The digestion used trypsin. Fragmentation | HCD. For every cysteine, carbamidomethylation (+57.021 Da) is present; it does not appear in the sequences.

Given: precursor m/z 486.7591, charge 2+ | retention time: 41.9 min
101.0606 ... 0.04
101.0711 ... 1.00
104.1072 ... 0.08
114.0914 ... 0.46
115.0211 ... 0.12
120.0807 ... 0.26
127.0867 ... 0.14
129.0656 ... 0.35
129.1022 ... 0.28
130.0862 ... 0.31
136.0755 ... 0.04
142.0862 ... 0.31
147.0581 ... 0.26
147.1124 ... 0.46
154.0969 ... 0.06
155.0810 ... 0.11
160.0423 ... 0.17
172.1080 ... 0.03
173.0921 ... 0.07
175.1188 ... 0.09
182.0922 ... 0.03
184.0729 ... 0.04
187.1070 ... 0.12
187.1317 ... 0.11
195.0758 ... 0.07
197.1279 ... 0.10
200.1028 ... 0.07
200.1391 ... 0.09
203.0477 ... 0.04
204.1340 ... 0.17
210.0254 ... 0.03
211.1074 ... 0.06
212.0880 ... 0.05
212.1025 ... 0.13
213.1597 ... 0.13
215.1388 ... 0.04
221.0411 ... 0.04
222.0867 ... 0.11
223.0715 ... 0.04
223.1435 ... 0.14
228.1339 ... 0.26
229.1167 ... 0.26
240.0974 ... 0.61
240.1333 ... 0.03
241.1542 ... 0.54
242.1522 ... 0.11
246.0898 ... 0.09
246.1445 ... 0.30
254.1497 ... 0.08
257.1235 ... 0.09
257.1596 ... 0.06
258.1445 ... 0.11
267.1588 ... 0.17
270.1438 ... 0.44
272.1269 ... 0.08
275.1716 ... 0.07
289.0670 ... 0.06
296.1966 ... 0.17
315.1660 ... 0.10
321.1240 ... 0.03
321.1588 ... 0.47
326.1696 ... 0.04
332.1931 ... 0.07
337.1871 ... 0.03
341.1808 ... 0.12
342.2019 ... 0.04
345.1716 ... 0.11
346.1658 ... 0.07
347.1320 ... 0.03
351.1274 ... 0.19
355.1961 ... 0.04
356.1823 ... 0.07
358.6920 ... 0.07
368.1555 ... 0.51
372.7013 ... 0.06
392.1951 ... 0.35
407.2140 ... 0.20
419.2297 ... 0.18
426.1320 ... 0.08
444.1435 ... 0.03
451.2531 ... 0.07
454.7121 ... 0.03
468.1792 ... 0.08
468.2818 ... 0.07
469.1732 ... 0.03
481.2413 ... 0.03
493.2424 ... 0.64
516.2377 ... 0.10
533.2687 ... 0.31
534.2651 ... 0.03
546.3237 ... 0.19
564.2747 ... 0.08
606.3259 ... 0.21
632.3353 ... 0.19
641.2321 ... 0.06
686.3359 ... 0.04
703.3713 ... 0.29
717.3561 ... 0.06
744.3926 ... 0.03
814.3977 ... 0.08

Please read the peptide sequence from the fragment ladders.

Given a precursor m/z of 486.7591 and a charge of 2+, the neutral mass equals 971.504 Da.

y series, reading in from the C-terminus, initial value water plus a proton (19.018):
y1 147.1124: +128.0946 = K
y2 204.1340: +57.0216 = G
y3 332.1931: +128.0591 = Q
y4 419.2297: +87.0366 = S
y5 533.2687: +114.0390 = N
y6 632.3353: +99.0666 = V
y7 703.3713: +71.0360 = A
Interval from the last y ion to the full peptide (MH+): 269.14 = an open gap

b-ion ladder, read starting at the N-terminus, from a single proton (1.007):
b1 142.0862: +141.0789 = V with the terminal +42.01
b2 270.1438: +128.0576 = Q
b3 341.1808: +71.0370 = A

With a calculated mass of 971.504 Da, [Acetyl]-VQAVNSQGK is the matched peptide.

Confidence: confident, 99%
Fragment assignments: Imm-Q = 101.0711, y1 = 147.1124, a1 = 114.0914, b2 = 270.1438, y1-NH3 = 130.0862, y5 = 533.2687, b1 = 142.0862, y7 = 703.3713, y1-H2O = 129.1022, y8-H2O²⁺ = 407.2140, y6 = 632.3353, y4 = 419.2297, y2 = 204.1340, y2-NH3 = 187.1070, b3 = 341.1808, a2 = 242.1522, y5-NH3 = 516.2377, y3-NH3 = 315.1660, y8-NH3 = 814.3977, y3 = 332.1931